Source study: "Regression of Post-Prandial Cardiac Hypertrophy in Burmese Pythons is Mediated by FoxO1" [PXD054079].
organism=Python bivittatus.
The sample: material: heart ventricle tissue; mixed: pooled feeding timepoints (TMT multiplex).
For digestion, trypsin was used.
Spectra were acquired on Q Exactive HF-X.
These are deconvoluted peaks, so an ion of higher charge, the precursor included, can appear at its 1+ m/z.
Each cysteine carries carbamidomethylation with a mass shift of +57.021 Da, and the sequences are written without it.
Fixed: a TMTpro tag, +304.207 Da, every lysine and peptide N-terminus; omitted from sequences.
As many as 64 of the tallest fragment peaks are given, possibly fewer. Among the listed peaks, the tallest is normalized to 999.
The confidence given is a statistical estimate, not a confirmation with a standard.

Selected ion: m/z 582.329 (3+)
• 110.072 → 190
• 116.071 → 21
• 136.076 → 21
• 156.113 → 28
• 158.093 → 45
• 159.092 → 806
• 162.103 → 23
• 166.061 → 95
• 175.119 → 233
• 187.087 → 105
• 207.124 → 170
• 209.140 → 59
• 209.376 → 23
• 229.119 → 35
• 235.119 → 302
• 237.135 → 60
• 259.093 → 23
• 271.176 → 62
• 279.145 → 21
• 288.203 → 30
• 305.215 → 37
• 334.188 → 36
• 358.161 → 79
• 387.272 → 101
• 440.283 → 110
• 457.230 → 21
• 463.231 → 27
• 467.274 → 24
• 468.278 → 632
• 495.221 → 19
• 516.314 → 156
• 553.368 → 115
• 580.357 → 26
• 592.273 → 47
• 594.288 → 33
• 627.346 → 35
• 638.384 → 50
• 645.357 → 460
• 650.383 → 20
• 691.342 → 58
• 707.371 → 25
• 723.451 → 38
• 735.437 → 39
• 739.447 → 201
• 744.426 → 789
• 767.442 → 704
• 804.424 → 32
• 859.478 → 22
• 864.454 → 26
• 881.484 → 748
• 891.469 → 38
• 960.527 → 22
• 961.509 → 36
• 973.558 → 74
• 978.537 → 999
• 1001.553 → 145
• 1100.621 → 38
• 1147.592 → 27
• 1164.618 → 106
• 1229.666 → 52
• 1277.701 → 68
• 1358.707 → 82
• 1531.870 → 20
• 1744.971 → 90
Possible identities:
  YLWPHVEEVLR (prob. 0.99)
Modified residues: only the fixed ones; Formula: C77[13C]7H126N18[15N]2O20; Explained intensity: 92%; Cleavages seen: 10 of 10; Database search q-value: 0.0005; From protein: Cytochrome b-c1 complex subunit 7 (LOC103067615, A0A9F2NWJ1); Species: Python bivittatus; Observed mass: 1743.965 Da; Residues whose order the peaks leave open: none
Peak assignments:
Imm-H	110.072
Imm-Y	136.076
y1-17	158.093
Imm-W	159.092
y1	175.119
int PH-28	207.124
int HV-28	209.140
int VE	229.119
int PH	235.119
int HV	237.135
int EE	259.093
y2-17	271.176
y2	288.203
tag ion	305.215
int PHV	334.188
int VEE	358.161
y3	387.272
a1	440.283
int VEEV	457.230
int PHVE	463.231
b1	468.278
int HVEE	495.221
y4	516.314
a2	553.368
int PHVEE	592.273
y5-18	627.346
y5	645.357
int PHVEEV	691.342
a3	739.447
y6	744.426
b3	767.442
y7-17	864.454
y7	881.484
y8-18	960.527
y8-17	961.509
a5	973.558
y8	978.537
b5	1001.553
b6	1100.621
y9-17	1147.592
y9	1164.618
b7	1229.666
y10	1277.701
b8	1358.707
prec	1744.971